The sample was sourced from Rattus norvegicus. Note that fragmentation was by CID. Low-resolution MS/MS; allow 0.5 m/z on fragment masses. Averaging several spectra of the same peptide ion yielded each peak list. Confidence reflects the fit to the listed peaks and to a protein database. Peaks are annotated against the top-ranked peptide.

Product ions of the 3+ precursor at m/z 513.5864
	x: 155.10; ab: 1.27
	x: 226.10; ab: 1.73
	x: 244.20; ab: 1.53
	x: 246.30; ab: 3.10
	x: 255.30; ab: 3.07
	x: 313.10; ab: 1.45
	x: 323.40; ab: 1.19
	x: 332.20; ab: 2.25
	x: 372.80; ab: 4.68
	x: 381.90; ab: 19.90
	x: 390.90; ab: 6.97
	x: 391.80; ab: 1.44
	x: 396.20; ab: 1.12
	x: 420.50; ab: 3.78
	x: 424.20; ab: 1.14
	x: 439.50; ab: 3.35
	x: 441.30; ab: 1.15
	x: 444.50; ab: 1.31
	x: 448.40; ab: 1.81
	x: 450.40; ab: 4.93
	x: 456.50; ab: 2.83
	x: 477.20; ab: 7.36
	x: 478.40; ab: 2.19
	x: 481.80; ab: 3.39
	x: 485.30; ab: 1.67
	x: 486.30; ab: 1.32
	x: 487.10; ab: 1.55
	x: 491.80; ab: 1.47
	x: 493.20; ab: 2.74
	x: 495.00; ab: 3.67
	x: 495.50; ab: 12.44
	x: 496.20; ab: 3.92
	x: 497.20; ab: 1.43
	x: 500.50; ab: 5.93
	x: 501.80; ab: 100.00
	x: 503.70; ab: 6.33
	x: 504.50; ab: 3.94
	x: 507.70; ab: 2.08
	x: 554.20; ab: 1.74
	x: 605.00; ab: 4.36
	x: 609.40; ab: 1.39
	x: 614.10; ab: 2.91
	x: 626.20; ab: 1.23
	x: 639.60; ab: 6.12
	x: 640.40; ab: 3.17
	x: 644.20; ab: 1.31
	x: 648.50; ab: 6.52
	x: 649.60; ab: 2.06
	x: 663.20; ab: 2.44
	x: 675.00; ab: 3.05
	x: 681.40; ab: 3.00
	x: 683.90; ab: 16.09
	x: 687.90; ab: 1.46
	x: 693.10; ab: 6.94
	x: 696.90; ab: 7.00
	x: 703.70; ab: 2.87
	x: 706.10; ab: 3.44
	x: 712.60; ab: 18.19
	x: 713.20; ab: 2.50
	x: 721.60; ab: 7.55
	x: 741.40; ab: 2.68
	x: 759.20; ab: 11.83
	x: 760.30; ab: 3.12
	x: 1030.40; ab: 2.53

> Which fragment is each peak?
681.40 (y6) | 390.90 (y7(2+)) | 614.10 (y11(2+)) | 693.10 (y13(2+)) | 721.60 (y14(2+)) | 759.20 (b8) | 1030.40 (b11) | 648.50 (b13(2+)) | 696.90 (b14(2+)) | 381.90 (y7-H2O(2+)) | 683.90 (y13-H2O(2+)) | 712.60 (y14-H2O(2+)) | 760.30 (b8 M+1)

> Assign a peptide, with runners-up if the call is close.
PGSATTEDVGDHKPK
Estimated probability: 99%

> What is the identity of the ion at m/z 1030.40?
That's b11 at m/z 1030.40, in other words the first 11 residues (PGSATTEDVGD), charge 1+.

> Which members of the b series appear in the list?
b8, b11, b13 and b14.

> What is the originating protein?
Na(+)/H(+) exchange regulatory cofactor NHE-RF3 (Pdzk1, Q9JJ40), residues 363 to 377.

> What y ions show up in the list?
y6, y7, y11, y13 and y14.